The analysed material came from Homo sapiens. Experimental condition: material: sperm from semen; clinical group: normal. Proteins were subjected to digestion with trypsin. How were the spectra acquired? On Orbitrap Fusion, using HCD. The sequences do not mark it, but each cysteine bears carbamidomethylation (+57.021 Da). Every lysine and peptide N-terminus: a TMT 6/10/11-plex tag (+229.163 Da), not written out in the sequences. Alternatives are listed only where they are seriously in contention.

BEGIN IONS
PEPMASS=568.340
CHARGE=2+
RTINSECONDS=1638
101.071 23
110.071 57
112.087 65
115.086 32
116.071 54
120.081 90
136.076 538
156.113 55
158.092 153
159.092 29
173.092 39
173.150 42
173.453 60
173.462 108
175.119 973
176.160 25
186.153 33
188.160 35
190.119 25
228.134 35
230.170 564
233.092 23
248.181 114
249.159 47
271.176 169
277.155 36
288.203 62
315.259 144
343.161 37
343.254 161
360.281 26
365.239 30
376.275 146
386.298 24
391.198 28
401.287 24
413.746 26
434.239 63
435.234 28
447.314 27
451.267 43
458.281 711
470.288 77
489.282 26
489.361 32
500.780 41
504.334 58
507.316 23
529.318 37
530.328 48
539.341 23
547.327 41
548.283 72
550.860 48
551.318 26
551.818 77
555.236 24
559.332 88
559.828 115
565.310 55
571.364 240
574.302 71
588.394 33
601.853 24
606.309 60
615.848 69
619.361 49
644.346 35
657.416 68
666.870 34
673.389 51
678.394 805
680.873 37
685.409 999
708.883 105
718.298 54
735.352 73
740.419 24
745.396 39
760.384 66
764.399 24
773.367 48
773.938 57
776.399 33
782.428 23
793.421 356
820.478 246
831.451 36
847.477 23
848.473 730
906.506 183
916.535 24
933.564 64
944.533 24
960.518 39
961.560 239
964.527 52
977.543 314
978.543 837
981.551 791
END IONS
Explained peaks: 175.119 [y1+ +R]; 288.203 [y2+ +L]; 451.267 [y3+ +Y]; 565.310 [y4+ +N]; 678.394 [y5+ +L]; 793.421 [y6+ +D]; 343.254 [b1+ +I]; 458.281 [b2+ +D]; 571.364 [b3+ +L]; 685.409 [b4+ +N]; 848.473 [b5+ +Y]; 961.560 [b6+ +L]; 158.092 [y1-NH3+]; 271.176 [y2-NH3+]; 434.239 [y3-NH3+]; 548.283 [y4-NH3+]; 776.399 [y6-NH3+]; 831.451 [b5-NH3+]; 944.533 [b6-NH3+]; 315.259 [a1+]; 657.416 [a4+]; 820.478 [a5+]; 933.564 [a6+]; 559.332 [parent-H2O++]; 559.828 [parent-NH3++]; 228.134 [internal LN]; 249.159 [internal YL-CO]; 277.155 [internal YL]; 343.161 [internal DLN]; 391.198 [internal LNY]; 112.087 [imm R-NH3]; 136.076 [imm Y]; 230.170 [cleaved tag]
Leading candidate: IDLNYLR
How sure: almost certain
Modified residues: only the fixed ones; Elemental formula: C49[13C]4H87N12[15N]O14; Calculated monoisotopic mass: 1134.6600 Da; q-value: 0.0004; Source protein: Deaminated glutathione amidase (NIT1, Q86X76); Location: 296-302; Residues the ladder does not order: none